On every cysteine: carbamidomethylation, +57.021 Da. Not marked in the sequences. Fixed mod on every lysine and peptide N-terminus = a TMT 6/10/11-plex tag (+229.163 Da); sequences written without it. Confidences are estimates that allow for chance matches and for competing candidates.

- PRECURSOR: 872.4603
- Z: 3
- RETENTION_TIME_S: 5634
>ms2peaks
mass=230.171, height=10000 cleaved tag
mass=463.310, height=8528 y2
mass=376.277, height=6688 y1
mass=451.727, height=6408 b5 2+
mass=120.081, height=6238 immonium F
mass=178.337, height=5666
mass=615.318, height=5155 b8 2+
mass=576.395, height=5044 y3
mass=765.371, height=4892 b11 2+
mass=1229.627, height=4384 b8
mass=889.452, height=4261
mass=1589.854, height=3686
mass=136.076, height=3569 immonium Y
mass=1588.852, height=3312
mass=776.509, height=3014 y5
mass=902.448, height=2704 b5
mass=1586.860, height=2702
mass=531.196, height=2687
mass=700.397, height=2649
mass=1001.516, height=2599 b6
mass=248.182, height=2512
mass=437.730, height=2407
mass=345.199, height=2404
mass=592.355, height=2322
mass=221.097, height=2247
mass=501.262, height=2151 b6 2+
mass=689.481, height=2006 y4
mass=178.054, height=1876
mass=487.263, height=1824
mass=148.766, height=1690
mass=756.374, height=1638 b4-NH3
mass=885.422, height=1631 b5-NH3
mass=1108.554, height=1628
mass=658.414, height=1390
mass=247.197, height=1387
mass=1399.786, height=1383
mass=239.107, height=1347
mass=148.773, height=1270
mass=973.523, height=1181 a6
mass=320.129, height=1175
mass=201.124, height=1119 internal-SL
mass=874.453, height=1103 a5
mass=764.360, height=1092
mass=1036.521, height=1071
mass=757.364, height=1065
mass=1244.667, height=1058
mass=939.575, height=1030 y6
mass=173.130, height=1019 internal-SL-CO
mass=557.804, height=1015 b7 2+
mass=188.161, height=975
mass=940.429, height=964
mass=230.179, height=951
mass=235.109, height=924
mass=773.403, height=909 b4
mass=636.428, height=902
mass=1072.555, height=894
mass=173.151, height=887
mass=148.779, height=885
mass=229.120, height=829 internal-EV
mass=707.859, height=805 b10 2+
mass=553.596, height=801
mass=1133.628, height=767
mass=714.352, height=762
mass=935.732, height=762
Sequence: REEEEVLDQGDFYSLLSK
Confidence in the match: 0.99
Competing matches: none
Modified residues: only the fixed ones
Chemical formula: C110[13C]8H185N25[15N]2O39
Monoisotopic mass: 2614.3532 Da
Mass error: +2.2 ppm
Explained intensity: 56%
Bond coverage: 13 of 17
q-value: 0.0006
Protein: Peptidyl-glycine alpha-amidating monooxygenase (PAM, P19021)
Location: 379-396
Species: Homo sapiens
Observed mass: 2614.359 Da
Order not fixed by the main ion series: R1-E4, Q9-G10

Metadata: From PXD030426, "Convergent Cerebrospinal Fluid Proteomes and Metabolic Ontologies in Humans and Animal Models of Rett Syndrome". Species listed for the study: Homo sapiens and Rattus norvegicus. Enzymatic digestion was performed using trypsin. Fragment spectra were generated by HCD and measured on Orbitrap Fusion Lumos.